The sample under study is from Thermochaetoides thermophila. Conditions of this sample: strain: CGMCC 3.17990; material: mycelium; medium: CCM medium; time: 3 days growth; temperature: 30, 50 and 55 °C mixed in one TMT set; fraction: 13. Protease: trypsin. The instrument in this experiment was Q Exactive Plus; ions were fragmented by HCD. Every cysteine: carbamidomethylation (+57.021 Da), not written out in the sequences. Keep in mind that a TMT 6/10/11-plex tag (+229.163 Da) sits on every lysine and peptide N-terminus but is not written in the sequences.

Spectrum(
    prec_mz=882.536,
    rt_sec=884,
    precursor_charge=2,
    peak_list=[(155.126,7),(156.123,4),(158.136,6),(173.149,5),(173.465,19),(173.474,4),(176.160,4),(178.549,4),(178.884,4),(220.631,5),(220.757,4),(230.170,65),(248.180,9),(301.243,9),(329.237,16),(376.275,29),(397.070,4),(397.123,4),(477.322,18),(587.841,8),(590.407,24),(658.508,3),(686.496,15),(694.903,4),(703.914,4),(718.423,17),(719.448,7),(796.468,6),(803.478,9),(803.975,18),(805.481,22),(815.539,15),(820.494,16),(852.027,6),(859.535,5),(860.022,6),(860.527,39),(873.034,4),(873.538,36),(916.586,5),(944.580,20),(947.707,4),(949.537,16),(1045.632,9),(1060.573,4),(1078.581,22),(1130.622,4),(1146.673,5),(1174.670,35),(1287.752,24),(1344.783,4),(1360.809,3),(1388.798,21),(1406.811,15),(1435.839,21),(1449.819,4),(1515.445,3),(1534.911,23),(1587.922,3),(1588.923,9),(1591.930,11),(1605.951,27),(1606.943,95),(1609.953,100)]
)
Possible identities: {"VKEETELTK": "almost certain, 99%"}
Chemical formula: C70[13C]12H141N14[15N]3O24
Calculated monoisotopic mass: 1763.0649 Da
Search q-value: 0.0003
Source protein: 26S proteasome regulatory subunit rpn11-like protein (CTHT_0055580, G0SC18)
Observed mass: 1763.057 Da
Peaks accounted for:
230.170	cleaved tag
301.243	a1
329.237	b1
376.275	y1
477.322	y2
587.841	b6^2+
590.407	y3
686.496	b2
694.903	b8^2+
718.423	y8^2+
719.448	y4
815.539	b3
820.494	y5
873.538	parent-H2O^2+
916.586	a4
944.580	b4
949.537	y6
1045.632	b5
1060.573	y7-H2O
1078.581	y7
1146.673	a6
1174.670	b6
1287.752	b7
1360.809	a8
1388.798	b8
1435.839	y8